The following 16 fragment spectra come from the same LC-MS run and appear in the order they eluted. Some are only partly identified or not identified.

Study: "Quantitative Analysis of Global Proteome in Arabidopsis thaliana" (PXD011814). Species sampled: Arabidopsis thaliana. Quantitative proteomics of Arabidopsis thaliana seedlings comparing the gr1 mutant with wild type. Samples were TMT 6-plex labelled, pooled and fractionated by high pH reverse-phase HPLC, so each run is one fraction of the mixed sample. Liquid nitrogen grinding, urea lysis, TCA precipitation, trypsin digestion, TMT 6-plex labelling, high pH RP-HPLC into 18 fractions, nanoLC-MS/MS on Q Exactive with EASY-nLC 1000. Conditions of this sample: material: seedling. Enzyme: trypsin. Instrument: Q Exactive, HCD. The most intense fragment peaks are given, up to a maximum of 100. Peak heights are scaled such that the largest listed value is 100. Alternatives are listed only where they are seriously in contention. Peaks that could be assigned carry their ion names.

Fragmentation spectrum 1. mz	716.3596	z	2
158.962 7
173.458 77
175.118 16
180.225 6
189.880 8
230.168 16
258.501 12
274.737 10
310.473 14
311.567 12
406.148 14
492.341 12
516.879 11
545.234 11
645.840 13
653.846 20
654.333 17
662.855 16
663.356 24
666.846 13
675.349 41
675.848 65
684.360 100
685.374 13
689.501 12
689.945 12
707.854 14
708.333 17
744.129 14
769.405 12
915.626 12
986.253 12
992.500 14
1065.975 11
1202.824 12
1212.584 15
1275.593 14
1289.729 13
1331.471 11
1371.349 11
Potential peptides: no reliable match

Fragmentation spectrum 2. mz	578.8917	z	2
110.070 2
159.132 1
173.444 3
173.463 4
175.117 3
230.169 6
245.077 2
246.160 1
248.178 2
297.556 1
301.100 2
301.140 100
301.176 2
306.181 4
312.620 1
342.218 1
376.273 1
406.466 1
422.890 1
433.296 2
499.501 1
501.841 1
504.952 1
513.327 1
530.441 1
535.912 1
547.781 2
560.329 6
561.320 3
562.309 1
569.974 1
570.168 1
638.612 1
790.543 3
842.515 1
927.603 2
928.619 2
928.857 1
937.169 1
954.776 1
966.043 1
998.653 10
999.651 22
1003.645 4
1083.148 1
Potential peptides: none found

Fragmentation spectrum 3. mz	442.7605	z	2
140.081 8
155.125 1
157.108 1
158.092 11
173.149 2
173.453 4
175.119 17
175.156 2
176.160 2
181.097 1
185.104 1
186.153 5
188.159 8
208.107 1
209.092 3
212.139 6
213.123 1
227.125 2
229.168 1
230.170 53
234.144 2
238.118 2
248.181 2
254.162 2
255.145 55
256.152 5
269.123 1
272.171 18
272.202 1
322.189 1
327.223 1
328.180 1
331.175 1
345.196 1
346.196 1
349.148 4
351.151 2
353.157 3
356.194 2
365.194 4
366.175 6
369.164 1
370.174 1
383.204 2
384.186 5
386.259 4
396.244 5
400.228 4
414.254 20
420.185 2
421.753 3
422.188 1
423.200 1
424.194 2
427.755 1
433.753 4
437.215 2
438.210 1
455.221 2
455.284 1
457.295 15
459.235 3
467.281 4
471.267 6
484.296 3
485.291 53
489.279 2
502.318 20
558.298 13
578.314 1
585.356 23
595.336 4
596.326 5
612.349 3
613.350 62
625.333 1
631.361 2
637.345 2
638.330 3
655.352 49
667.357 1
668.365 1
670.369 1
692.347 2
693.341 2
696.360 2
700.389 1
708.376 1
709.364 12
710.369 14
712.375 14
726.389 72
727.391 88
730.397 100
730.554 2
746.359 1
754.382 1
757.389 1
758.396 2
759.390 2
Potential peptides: none found

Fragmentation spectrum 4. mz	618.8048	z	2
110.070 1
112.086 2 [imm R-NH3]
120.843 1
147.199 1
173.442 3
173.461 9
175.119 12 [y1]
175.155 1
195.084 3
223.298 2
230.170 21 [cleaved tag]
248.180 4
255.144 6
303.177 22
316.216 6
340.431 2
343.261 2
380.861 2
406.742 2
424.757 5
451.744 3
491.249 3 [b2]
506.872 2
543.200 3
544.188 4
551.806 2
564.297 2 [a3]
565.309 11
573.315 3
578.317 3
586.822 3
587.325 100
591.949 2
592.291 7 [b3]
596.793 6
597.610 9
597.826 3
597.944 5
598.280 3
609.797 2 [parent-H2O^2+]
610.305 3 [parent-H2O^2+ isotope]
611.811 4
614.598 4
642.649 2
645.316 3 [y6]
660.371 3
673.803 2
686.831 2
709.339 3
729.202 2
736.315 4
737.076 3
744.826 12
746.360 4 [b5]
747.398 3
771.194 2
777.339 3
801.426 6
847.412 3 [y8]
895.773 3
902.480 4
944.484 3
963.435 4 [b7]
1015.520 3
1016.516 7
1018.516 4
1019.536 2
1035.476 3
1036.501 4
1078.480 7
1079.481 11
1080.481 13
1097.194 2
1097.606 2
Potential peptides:
1) [TMT6plex]-C[Carbamidomethyl]TTPGC[Carbamidomethyl]GVR: 70%

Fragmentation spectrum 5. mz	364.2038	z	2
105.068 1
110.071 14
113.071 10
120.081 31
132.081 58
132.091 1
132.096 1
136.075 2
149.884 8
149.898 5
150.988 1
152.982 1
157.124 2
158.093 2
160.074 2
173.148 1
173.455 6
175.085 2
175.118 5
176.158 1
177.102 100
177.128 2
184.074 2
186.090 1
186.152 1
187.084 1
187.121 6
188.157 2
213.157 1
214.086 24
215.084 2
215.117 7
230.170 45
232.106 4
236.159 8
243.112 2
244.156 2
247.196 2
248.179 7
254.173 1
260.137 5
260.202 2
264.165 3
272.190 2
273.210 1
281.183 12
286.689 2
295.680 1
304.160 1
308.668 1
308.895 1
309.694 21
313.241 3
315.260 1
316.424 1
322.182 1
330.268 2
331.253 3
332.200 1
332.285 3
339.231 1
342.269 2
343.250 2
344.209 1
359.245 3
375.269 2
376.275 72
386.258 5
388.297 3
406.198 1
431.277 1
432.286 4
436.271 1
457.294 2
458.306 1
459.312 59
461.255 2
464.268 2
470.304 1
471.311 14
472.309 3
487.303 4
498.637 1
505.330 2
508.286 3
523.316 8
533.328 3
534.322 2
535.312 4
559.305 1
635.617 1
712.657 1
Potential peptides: not identified

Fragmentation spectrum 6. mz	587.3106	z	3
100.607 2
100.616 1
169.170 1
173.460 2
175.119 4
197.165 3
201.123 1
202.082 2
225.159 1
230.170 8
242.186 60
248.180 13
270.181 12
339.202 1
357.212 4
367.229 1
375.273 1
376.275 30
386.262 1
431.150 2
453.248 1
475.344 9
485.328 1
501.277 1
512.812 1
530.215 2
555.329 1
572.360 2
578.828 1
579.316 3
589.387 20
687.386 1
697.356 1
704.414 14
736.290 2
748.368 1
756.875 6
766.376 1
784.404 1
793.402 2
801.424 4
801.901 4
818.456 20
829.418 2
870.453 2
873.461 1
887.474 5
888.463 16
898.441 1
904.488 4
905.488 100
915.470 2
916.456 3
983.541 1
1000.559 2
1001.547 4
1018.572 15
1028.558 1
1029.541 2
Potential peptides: unknown

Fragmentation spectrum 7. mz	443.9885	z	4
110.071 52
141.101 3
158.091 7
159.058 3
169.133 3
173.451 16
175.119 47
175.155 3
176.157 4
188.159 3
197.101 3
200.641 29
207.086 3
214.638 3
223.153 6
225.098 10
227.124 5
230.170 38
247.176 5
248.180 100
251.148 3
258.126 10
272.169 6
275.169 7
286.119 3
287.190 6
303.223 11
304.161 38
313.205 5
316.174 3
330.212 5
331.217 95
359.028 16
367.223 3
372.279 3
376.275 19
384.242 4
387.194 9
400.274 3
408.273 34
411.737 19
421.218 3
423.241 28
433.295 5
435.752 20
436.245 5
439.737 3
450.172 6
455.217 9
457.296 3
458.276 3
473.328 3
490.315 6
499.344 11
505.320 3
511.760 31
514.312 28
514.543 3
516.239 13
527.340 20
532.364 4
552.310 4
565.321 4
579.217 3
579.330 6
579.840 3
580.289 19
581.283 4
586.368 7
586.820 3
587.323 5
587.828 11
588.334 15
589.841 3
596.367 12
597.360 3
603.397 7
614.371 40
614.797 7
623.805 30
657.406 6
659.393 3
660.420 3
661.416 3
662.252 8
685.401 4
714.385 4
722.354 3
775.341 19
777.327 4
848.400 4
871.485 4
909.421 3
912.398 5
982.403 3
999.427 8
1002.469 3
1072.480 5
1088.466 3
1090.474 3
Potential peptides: unknown

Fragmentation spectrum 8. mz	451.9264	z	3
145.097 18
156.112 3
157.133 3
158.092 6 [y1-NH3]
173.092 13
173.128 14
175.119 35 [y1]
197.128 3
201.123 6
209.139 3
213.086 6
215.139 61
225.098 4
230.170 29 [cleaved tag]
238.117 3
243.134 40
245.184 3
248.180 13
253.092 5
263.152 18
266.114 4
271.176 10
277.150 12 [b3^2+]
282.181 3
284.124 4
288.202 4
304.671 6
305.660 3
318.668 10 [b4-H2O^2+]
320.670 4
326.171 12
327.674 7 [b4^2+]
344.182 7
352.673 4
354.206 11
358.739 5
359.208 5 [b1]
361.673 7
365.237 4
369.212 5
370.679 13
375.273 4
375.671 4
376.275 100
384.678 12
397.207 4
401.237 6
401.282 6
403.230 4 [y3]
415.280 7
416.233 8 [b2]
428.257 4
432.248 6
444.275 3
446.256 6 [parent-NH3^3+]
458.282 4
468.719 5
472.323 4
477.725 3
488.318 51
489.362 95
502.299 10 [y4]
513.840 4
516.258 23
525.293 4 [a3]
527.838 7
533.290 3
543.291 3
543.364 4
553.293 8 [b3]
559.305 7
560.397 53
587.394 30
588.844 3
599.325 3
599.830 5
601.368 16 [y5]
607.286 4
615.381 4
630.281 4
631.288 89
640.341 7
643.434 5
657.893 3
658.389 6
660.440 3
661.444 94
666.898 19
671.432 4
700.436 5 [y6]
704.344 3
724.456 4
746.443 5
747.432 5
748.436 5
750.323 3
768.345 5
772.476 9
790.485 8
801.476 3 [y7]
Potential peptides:
1) [TMT6plex]-EGHTVVVLDR: 80%
Likely co-fragmented peptide: [TMT6plex]-GNDDHVSLIR (3+, m/z 452.25): 288.202 [y2], 401.237 [b2], 488.318 [y4], 516.258 [b3], 631.288 [b4], 768.345 [b5]

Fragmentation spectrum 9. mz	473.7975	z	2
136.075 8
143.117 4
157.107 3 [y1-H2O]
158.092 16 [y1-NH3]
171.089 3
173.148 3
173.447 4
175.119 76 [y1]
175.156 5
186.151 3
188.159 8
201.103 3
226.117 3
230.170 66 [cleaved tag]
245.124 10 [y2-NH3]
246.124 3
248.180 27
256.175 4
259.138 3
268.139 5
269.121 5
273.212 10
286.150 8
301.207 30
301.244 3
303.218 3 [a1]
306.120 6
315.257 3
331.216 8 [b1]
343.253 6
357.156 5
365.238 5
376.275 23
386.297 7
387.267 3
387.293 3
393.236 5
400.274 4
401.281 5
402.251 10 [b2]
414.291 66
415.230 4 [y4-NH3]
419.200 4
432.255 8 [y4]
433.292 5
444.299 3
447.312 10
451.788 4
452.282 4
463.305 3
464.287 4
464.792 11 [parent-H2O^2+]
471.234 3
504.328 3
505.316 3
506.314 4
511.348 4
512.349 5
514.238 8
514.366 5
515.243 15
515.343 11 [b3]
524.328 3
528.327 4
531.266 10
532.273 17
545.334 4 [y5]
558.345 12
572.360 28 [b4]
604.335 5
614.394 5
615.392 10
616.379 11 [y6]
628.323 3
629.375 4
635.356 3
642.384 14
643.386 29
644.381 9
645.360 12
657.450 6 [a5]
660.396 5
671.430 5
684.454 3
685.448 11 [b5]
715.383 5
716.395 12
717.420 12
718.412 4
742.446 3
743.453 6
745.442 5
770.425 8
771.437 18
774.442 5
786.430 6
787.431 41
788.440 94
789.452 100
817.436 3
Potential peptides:
1) [TMT6plex]-TAIGLSR: 75%

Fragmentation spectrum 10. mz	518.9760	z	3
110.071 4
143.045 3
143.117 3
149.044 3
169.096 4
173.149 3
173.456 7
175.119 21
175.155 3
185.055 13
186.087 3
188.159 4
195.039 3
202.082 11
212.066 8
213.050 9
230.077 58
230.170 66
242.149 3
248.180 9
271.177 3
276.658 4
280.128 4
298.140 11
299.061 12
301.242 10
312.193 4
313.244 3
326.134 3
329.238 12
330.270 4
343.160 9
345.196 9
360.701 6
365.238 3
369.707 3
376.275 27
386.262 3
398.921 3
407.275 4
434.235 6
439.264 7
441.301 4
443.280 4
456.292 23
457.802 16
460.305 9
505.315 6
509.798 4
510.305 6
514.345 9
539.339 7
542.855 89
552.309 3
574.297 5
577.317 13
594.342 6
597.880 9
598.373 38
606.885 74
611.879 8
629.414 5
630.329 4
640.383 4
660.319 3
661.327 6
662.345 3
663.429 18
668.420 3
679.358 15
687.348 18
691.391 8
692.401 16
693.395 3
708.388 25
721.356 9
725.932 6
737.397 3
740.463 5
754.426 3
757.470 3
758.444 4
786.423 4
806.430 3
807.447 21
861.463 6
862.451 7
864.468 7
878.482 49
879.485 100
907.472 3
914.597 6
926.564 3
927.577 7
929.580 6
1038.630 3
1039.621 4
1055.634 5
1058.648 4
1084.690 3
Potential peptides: no reliable match

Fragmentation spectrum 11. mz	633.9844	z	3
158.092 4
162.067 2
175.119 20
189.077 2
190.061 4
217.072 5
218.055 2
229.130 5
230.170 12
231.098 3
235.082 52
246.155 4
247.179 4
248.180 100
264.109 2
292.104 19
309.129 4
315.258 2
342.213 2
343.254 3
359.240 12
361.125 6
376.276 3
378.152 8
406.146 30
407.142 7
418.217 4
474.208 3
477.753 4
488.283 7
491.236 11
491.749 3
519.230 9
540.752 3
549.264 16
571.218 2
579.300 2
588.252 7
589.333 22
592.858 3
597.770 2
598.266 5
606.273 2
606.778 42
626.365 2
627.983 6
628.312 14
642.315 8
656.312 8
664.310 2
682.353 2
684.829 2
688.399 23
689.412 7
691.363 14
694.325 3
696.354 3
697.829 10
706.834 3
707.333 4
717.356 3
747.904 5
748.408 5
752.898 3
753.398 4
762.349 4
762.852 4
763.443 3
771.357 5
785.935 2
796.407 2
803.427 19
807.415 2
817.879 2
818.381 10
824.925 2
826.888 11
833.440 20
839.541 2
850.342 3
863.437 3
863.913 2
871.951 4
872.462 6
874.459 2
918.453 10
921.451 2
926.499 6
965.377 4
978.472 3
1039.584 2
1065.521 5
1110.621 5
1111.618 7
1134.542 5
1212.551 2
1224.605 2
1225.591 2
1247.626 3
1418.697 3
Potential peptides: not identified

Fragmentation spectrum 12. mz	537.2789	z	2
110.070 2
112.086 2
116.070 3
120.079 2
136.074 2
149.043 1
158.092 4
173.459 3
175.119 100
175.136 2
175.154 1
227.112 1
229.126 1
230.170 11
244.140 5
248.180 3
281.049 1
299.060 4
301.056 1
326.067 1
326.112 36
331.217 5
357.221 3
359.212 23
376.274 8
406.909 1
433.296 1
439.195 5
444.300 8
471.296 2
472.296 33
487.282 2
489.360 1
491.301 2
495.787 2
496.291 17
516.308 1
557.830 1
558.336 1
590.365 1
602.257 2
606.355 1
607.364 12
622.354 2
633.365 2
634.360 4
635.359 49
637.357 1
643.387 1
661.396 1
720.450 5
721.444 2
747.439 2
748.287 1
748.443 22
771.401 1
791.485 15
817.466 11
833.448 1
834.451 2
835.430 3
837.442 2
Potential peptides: unidentified

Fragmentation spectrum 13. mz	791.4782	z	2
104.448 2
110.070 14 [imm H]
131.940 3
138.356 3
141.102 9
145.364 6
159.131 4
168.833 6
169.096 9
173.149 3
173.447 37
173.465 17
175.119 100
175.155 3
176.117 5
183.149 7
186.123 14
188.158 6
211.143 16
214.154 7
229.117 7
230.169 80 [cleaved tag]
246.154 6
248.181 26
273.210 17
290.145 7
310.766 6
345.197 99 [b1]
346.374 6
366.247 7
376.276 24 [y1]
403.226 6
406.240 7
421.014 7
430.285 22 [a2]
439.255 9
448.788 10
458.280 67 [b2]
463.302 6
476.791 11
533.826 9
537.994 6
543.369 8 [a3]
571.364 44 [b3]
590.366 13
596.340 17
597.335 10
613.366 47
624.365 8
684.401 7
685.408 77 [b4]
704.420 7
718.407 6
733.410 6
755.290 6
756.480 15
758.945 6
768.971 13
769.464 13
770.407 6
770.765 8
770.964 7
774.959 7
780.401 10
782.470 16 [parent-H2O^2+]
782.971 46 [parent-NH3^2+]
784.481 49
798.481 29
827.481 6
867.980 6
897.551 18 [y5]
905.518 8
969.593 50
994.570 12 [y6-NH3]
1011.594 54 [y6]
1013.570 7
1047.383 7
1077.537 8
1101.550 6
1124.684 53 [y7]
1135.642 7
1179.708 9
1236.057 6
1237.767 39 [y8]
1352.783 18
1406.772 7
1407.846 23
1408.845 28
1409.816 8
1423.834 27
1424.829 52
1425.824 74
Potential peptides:
1) [TMT6plex]-DILNRDLHK[TMT6plex]: 25%

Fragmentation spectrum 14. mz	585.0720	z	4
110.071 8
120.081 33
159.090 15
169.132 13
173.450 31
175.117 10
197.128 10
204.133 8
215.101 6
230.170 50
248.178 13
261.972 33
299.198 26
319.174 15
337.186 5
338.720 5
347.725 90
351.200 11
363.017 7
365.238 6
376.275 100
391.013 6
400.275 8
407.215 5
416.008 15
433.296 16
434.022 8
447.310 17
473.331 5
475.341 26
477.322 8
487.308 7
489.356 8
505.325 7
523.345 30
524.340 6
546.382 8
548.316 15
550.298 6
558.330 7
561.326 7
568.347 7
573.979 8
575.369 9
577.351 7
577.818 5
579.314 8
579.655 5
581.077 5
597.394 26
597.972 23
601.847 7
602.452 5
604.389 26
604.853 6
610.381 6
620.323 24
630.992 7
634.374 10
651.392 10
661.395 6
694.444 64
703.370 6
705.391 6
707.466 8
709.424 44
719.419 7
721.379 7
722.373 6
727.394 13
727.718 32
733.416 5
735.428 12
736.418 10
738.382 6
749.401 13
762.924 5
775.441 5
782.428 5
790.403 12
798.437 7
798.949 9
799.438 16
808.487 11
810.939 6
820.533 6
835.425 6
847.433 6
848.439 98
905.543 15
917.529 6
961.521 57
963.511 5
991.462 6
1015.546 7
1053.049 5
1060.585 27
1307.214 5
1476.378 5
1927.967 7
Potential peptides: unassigned

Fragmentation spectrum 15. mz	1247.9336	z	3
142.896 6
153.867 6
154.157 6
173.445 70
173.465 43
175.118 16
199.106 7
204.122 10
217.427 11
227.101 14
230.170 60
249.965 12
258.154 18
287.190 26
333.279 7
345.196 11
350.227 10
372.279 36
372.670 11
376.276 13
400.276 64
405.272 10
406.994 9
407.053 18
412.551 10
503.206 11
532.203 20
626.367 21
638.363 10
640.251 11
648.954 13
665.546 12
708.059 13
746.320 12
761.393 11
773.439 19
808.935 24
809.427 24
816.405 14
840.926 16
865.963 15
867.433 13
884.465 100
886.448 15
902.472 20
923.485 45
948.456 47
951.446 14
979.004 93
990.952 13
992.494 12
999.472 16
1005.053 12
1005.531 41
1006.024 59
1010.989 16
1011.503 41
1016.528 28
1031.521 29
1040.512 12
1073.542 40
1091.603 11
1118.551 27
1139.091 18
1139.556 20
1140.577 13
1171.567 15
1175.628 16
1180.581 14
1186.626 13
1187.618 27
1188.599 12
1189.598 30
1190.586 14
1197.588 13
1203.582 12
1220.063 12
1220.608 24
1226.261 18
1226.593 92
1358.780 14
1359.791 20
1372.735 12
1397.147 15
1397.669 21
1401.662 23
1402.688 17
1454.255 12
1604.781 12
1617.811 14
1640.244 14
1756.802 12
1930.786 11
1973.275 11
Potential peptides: unassigned

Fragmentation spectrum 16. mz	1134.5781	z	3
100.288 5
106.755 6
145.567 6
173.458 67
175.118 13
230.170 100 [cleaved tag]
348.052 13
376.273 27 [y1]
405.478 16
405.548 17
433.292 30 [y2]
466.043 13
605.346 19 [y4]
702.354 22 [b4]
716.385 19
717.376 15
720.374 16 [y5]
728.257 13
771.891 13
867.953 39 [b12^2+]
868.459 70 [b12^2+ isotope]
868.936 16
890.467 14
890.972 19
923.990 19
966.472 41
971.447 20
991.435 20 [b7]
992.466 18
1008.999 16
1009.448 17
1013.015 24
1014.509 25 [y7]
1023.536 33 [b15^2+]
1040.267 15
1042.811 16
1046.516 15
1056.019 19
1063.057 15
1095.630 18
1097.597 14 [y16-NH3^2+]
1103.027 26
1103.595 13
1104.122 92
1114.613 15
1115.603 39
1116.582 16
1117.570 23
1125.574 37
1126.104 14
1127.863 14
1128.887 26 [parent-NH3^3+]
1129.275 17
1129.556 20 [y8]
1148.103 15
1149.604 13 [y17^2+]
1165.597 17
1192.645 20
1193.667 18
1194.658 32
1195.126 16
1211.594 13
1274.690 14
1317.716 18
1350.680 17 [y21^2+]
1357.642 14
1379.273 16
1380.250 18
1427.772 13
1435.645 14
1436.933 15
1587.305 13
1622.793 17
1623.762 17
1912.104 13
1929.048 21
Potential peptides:
1) [TMT6plex]-EEVDSSDISSVK[TMT6plex]PVDLNDFFDGDGK[TMT6plex]: 90%
Chemical formula: C140[13C]12H236N31[15N]3O53
Monoisotopic mass: 3400.7131 Da
Error: -0.2 ppm
Bonds covered: 11 of 24